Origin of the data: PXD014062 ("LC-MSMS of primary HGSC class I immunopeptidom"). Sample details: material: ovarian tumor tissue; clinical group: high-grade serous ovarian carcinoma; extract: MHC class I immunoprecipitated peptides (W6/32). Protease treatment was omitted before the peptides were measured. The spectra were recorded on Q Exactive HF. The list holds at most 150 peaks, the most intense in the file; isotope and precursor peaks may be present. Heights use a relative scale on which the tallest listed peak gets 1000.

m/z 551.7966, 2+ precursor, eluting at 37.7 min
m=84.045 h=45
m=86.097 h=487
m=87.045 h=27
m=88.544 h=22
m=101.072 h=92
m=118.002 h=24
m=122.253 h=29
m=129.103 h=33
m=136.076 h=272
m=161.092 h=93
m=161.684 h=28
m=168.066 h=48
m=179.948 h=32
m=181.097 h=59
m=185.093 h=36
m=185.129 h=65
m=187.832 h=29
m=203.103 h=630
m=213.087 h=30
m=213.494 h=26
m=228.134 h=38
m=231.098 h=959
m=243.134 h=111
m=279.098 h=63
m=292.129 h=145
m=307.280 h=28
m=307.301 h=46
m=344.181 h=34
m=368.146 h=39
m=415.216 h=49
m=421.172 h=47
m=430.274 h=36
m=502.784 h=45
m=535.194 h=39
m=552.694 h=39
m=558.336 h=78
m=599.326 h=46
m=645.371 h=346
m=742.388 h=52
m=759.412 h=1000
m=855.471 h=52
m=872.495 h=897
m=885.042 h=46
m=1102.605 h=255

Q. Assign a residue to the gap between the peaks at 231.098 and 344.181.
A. Difference 113.083, in line with leucine or isoleucine (L/I) (residue mass 113.084).

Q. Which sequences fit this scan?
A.
#1 TEINSQRIAA | 99%

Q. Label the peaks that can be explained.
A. Imm-E-H2O (84.045) | Imm-L/I (86.097) | Imm-Q (101.072) | y2 (161.092) | internal-IA (185.129) | a2 (203.103) | b2-H2O (213.087) | internal-IN (228.134) | b2 (231.098) | internal-EI (243.134) | b3 (344.181) | b7++ (415.216) | y4 (430.274) | y5 (558.336) | y6 (645.371) | y7-NH3 (742.388) | y7 (759.412) | y8-NH3 (855.471) | y8 (872.495)

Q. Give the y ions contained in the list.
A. y2, y4, y5, y6, y7 and y8.

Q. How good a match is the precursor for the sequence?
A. Error in ppm: +0.7 (calculated m/z 551.7962).

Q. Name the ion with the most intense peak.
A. The peak at m/z 759.412 belongs to y7, i.e. the last 7 residues (NSQRIAA), charge 1+.

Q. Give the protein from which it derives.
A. Pleckstrin homology domain-containing family F member 1 (PLEKHF1, Q96S99), residues 8 to 17.